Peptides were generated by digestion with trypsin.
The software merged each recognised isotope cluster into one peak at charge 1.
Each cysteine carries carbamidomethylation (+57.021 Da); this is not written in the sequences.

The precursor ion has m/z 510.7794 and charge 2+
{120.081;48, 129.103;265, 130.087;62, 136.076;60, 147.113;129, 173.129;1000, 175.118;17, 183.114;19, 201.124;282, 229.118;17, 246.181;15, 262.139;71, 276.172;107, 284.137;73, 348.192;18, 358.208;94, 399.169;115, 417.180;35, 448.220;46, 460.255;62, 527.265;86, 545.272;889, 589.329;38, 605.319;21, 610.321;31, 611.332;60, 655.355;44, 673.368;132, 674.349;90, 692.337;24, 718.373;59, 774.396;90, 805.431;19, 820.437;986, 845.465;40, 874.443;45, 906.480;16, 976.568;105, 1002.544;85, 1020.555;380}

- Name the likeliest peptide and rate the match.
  {"TVFKPWDK": "99%"}

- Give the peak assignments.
  173.129 [a2] | 820.437 [y6] | 545.272 [y4] | 1020.555 [precursor] | 201.124 [b2] | 129.103 [y1-H2O] | 673.368 [y5] | 147.113 [y1] | 399.169 [PWD internal] | 276.172 [FK internal] | 527.265 [y4-H2O] | 284.137 [PW internal] | 262.139 [y2] | 460.255 [y7(2+)] | 130.087 [y1-NH3] | 120.081 [immonium F] | 448.220 [y3] | 874.443 [b7] | 655.355 [y5-H2O] | 183.114 [b2-H2O] | 348.192 [b3]

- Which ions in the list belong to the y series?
  y1, y2, y3, y4, y5, y6 and y7.

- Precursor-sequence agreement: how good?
  Calc. m/z 510.7793, error +0.2 ppm.

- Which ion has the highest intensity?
  The peak at m/z 173.129 belongs to a2, i.e. the first 2 residues (TV), charge 1+, minus CO.

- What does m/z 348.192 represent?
  The annotation at m/z 348.192 is b3, which stands for the first 3 residues (TVF), charge 1+.